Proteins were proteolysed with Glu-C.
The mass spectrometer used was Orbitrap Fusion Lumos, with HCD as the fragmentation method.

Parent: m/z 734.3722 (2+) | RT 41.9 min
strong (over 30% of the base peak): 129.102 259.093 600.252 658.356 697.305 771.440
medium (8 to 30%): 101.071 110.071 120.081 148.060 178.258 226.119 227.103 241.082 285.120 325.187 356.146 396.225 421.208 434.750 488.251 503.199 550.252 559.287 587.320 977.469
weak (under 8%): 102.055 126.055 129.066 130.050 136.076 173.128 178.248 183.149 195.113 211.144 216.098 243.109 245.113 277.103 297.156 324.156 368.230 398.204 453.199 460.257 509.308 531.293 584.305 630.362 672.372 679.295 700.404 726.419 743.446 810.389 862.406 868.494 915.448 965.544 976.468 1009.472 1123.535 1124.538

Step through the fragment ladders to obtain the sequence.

Taking the precursor at m/z 734.3722 with its charge of 2+, we get a neutral mass of 1466.730 Da.

y series (read from the C-terminus; start 19.018, water plus a proton):
y1 148.060: +129.042 = E
y2 277.103: +129.043 = E
y4 503.199: +226.096 = possibly E + P
y5 600.252: +97.053 = P
y6 697.305: +97.053 = P
y7 810.389: +113.084 = L/I
Between the last y ion and the whole peptide (MH+): 657.35 = residues left unassigned

b series, read from the N-terminus, beginning at a proton (1.007):
b ion 297.156: +296.149 = residues left unassigned
b ion 396.225: +99.069 = V
b ion 559.287: +163.062 = Y
b ion 658.356: +99.069 = V
b ion 771.440: +113.084 = L/I
b ion 868.494: +97.054 = P
b ion 965.544: +97.050 = P

Result: <gap 296.149>VYVLPP<gap 226.096>EE, incomplete where a mass is shown. Leu and Ile weigh the same, so both are written L.

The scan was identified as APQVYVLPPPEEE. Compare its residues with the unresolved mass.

296.149 Da is APQ, whose residues add up to 296.148.
226.096 Da is PE, whose residues add up to 226.095.
Calculated mass 1466.729 Da; observed 1466.730 Da.

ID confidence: 0.99
Annotated peaks:
- 697.305: y6
- 600.252: y5
- 771.440: b7
- 259.093: y2-H2O
- 658.356: b6
- 325.187: internal PQV
- 503.199: y4
- 421.208: internal PPPE
- 226.119: internal PQ
- 148.060: y1
- 396.225: b4
- 559.287: b5
- 550.252: internal PPPEE
- 488.251: internal PQVY
- 587.320: internal PQVYV
- 227.103: internal PE
- 101.071: Imm-Q
- 356.146: internal PEE
- 743.446: a7
- 700.404: internal PQVYVL
- 810.389: y7
- 183.149: internal LP-CO
- 102.055: Imm-E
- 136.076: Imm-Y
- 324.156: internal PPE
- 630.362: a6
- 297.156: b3
- 277.103: y2
- 195.113: internal PP
- 531.293: a5
- 453.199: internal PPEE
- 679.295: y6-H2O
- 130.050: y1-H2O
- 211.144: internal LP
- 368.230: a4
- 965.544: b9
- 868.494: b8